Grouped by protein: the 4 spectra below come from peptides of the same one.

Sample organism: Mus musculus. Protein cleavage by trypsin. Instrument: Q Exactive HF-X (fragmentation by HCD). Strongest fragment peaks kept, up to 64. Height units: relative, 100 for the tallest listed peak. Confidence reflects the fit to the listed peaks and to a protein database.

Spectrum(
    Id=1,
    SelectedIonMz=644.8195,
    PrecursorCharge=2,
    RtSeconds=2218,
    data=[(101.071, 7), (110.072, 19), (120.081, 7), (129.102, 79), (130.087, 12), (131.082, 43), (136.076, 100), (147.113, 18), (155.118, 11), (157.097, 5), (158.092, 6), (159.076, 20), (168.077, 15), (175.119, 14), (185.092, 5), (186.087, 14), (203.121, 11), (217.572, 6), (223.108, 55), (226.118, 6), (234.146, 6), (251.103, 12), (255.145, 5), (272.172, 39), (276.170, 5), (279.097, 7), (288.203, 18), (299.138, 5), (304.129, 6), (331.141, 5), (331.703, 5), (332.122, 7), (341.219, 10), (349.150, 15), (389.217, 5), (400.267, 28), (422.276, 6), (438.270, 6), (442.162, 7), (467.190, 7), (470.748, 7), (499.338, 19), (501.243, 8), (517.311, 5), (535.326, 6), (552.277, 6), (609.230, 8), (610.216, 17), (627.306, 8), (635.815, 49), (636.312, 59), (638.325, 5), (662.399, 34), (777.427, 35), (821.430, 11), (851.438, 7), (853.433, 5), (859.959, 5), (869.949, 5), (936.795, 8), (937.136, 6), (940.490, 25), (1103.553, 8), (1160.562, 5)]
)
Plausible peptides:
* QGYYDYVKPR (0.99)
Assigned peaks: 175.119 -> y1; 272.172 -> y2; 400.267 -> y3; 499.338 -> y4; 662.399 -> y5; 331.703 -> y5^2+; 777.427 -> y6; 389.217 -> y6^2+; 940.490 -> y7; 470.748 -> y7^2+; 1103.553 -> y8; 552.277 -> y8^2+; 186.087 -> b2; 349.150 -> b3; 255.145 -> y2-NH3; 168.077 -> b2-H2O; 331.141 -> b3-H2O; 332.122 -> b3-NH3; 609.230 -> b5-H2O; 610.216 -> b5-NH3; 101.071 -> a1; 158.092 -> a2; 635.815 -> p-H2O^2+; 636.312 -> p-NH3^2+; 251.103 -> internal YD-CO; 279.097 -> internal YD; 442.162 -> internal YYD; 136.076 -> imm. Y

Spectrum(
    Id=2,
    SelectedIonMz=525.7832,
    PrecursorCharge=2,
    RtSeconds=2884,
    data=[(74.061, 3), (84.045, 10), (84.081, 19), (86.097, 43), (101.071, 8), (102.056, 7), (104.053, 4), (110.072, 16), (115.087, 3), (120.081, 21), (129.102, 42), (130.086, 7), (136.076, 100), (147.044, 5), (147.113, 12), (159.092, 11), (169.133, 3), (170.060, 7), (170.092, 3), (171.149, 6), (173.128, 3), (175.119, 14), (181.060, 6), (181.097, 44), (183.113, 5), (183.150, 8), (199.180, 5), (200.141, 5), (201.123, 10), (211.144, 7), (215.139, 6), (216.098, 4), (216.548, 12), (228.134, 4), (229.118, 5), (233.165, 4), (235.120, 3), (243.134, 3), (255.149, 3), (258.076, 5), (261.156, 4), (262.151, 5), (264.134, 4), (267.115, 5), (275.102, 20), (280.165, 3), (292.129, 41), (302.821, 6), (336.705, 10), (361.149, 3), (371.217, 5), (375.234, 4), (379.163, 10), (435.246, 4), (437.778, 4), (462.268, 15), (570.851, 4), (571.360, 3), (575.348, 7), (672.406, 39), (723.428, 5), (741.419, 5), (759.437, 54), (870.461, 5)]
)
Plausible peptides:
* YQSPLSLSR (0.99)
Assigned peaks: 175.119 -> y1; 262.151 -> y2; 375.234 -> y3; 462.268 -> y4; 575.348 -> y5; 672.406 -> y6; 336.705 -> y6^2+; 759.437 -> y7; 292.129 -> b2; 379.163 -> b3; 741.419 -> y7-H2O; 371.217 -> y7-H2O^2+; 870.461 -> y8-NH3; 435.246 -> y8-H2O^2+; 275.102 -> b2-NH3; 361.149 -> b3-H2O; 264.134 -> a2; 173.128 -> internal LS-CO; 183.113 -> internal LS-H2O; 183.150 -> internal PL-CO; 201.123 -> internal LS; 211.144 -> internal PL; 216.098 -> internal QS; 84.045 -> imm. Q-NH3; 86.097 -> imm. L/I; 101.071 -> imm. Q; 136.076 -> imm. Y

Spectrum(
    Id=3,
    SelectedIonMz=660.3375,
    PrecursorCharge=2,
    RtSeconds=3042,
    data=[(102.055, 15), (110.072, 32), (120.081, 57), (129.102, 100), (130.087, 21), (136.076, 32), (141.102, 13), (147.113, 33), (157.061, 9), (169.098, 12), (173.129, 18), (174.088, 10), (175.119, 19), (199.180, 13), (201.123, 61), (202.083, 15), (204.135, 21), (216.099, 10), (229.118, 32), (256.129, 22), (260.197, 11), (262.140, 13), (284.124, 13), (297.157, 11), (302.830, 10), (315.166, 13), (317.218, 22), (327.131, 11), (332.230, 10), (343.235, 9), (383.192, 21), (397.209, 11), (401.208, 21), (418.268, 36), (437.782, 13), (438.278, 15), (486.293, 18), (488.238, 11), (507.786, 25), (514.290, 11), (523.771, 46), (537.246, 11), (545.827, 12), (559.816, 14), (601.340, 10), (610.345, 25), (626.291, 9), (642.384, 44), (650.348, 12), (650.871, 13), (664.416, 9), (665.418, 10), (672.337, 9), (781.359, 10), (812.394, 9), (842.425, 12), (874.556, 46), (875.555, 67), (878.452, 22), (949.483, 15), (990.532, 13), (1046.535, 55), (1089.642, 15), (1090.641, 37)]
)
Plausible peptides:
* SSVPADIISSTDK (0.99)
Assigned peaks: 147.113 -> y1; 262.140 -> y2; 537.246 -> y5; 878.452 -> y8; 949.483 -> y9; 1046.535 -> y10; 523.771 -> y10^2+; 129.102 -> y1-H2O; 130.087 -> y1-NH3; 157.061 -> b2-H2O; 256.129 -> b3-H2O

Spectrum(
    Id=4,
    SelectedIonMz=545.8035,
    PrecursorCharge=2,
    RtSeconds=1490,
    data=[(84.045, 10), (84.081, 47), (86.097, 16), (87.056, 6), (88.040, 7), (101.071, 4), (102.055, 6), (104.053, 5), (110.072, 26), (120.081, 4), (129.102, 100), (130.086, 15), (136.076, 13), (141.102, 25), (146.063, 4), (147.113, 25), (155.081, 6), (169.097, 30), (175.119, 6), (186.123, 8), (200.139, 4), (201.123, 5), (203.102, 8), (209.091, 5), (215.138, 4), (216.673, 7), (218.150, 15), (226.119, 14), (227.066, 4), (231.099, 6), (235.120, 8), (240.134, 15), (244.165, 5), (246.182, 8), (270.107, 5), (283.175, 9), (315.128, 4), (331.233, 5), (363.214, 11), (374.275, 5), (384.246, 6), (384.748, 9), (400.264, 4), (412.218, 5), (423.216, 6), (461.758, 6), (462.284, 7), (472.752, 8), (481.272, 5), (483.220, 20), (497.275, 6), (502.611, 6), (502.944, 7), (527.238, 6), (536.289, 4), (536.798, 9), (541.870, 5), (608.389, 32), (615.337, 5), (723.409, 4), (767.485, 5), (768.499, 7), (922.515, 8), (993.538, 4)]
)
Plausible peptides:
* PAAQDPHKVK (0.99)
Assigned peaks: 147.113 -> y1; 246.182 -> y2; 374.275 -> y3; 608.389 -> y5; 723.409 -> y6; 922.515 -> y8; 461.758 -> y8^2+; 993.538 -> y9; 497.275 -> y9^2+; 169.097 -> b2; 240.134 -> b3; 483.220 -> b5; 423.216 -> b8^2+; 472.752 -> b9^2+; 129.102 -> y1-H2O; 130.086 -> y1-NH3; 141.102 -> a2; 536.798 -> p-H2O^2+; 315.128 -> internal AQD; 363.214 -> internal PHK; 462.284 -> internal PHKV; 84.045 -> imm. Q-NH3; 84.081 -> imm. K-NH3; 88.040 -> imm. D; 101.071 -> imm. Q; 110.072 -> imm. H

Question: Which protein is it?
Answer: 2-oxoglutarate dehydrogenase complex component E1 (Ogdh, Q60597).

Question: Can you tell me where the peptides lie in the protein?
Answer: YQSPLSLSR (93-101), SSVPADIISSTDK (159-171), PAAQDPHKVK (890-899), QGYYDYVKPR (963-972).

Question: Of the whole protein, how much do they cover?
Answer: The peptides include 42 of the 1023 residues of the protein (4%).